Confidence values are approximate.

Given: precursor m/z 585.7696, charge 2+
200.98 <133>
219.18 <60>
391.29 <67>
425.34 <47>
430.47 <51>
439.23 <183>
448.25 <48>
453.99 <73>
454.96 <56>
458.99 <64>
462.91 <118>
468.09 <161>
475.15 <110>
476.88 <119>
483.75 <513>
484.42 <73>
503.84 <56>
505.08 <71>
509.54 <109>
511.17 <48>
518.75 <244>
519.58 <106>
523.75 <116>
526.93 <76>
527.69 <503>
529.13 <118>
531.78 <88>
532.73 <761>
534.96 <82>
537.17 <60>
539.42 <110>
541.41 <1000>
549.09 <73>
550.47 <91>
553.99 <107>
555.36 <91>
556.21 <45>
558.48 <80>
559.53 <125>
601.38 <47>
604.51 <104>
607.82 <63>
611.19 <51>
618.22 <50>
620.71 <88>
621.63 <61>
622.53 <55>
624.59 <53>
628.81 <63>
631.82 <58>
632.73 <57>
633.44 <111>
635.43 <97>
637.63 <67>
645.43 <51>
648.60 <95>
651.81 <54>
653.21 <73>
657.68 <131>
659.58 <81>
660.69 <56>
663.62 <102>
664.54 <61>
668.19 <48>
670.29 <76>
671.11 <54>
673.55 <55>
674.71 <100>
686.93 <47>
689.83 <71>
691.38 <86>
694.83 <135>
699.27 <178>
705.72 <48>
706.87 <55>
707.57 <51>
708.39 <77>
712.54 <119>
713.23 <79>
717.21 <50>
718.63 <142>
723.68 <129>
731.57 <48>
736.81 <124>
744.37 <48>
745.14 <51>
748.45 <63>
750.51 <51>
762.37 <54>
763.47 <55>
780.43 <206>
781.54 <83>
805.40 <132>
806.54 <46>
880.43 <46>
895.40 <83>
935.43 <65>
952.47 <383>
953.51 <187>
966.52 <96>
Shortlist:
1. GFWGRNSFEA (prob. 99%)
Formula: C54H71N15O15; Backbone bonds with an ion: 6 of 9; Protein: PIGF/3-ketodihydrosphingosine reductase fusion protein (SPCC1450.15, Q9Y7P2); Neutral mass: 1169.525 Da
Explained peaks: 219.18: y2 +EA, 780.43: y7, 966.52: y8 +W, 483.75: y8 2+, 391.29: b3 +GFW, 448.25: b4 +G, 805.40: b7 +RNS, 952.47: b8 +F, 541.41: b9 2+ +E, 762.37: y7-H2O, 935.43: b8-NH3, 781.54: y7 iso1, 806.54: b7 iso1, 953.51: b8 iso1

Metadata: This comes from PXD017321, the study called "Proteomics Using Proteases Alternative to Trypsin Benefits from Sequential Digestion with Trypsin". The biological source of the sample is Schizosaccharomyces pombe OY26. Sample conditions: strain: oy26; material: whole cell lysate; extract: in-gel digest with AspN. Peptides were generated by digestion with Asp-N. Mass spectrometer LTQ Orbitrap Elite, fragmentation CID. The fragment scans are low resolution (about ±0.5 m/z).